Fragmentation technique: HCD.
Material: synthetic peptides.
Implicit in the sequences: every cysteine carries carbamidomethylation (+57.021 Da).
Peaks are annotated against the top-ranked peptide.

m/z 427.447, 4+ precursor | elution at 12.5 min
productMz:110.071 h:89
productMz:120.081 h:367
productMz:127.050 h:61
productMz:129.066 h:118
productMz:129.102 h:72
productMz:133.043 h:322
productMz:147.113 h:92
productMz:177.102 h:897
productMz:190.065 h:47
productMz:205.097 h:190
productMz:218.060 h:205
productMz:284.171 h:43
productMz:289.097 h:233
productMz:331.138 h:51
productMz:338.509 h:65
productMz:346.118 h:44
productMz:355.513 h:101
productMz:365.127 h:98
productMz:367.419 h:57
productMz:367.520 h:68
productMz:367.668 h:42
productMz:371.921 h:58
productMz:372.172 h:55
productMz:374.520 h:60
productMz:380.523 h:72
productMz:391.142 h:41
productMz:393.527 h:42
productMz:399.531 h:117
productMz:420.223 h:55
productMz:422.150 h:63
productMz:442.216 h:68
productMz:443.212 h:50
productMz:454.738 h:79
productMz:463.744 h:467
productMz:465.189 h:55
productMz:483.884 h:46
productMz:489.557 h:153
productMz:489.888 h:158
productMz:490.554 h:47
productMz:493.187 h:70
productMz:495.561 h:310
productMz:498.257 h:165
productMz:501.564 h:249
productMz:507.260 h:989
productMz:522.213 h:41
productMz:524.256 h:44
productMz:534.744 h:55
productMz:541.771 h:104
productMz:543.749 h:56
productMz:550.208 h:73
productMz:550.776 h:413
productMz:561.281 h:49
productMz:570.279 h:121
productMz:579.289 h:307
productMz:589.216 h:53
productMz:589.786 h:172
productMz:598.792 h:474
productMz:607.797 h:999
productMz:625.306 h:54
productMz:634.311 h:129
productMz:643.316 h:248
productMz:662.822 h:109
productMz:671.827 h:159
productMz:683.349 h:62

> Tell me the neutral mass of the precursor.
(m/z − 1.00728) × 4 = 1705.759 Da.

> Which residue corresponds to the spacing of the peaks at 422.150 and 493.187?
The gap amounts to 71.037; the matching residue is alanine (A) at residue mass 71.037.

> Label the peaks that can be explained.
147.113 y1+
284.171 y2+
683.349 y7+
463.744 y9++
507.260 y10++
338.509 y10+++
550.776 y11++
367.520 y11+++
579.289 y12++
607.797 y13++
643.316 y14++
671.827 y15++
501.564 y16+++
205.097 b2+
365.127 b3+
422.150 b4+
493.187 b5+
550.208 b6+
129.102 y1-H2O+
454.738 y9-H2O++
498.257 y10-H2O++
541.771 y11-H2O++
570.279 y12-H2O++
598.792 y13-H2O++
634.311 y14-H2O++
662.822 y15-H2O++
589.216 b7-H2O+
177.102 a2+
465.189 a5+
522.213 a6+
129.066 internal GA
190.065 internal CG-CO
218.060 internal CG
289.097 internal CGA
346.118 internal CGAG
110.071 immonium H
120.081 immonium F
133.043 immonium C(cam)

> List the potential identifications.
{"GFCGAGGSSSRPSAGSHK": 0.99}

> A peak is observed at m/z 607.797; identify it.
The peak at m/z 607.797 comes from y13++, that is, the last 13 residues (GGSSSRPSAGSHK), charge 2+.

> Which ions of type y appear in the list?
y1, y2, y7, y9, y10, y11, y12, y13, y14, y15 and y16.